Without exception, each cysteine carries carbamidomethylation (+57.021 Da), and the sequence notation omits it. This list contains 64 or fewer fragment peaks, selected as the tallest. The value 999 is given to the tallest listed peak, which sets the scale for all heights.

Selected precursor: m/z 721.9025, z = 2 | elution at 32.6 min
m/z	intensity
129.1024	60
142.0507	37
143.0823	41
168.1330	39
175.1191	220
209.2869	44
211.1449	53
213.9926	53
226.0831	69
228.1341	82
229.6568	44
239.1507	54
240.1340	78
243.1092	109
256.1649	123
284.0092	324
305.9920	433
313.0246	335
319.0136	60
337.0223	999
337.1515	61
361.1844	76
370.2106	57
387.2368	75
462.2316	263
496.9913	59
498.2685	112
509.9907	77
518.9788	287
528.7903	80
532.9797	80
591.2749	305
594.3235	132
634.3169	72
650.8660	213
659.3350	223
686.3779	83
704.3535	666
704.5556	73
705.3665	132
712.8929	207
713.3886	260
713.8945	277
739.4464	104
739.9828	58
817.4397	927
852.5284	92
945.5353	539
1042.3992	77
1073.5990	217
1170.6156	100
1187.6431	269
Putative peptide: AAINQKLIETGER
ID confidence: 99%
Modified residues: none; Molecular formula: C61H107N19O21; Calculated monoisotopic mass: 1441.7889 Da; Matched intensity: 58%; Neutral mass: 1441.790 Da
Peaks accounted for: 817.44 (y7), 704.35 (y6), 945.54 (y8), 591.27 (y5), 713.89 (parent-NH3++ isotope), 1187.64 (y10), 462.23 (y4), 713.39 (parent-NH3++), 175.12 (y1), 1073.60 (y9), 650.87 (y11++), 712.89 (parent-H2O++), 594.32 (y10++), 256.16 (b3), 498.27 (b5), 243.11 (internal NQ), 739.45 (b7), 1170.62 (y10-NH3), 852.53 (b8), 686.38 (y12++), 228.13 (internal IN), 528.79 (y9-NH3++), 361.18 (y3), 370.21 (b4), 143.08 (b2)

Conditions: The biological source of the sample is Homo sapiens. Digested with trypsin. Peptide fragmentation: HCD.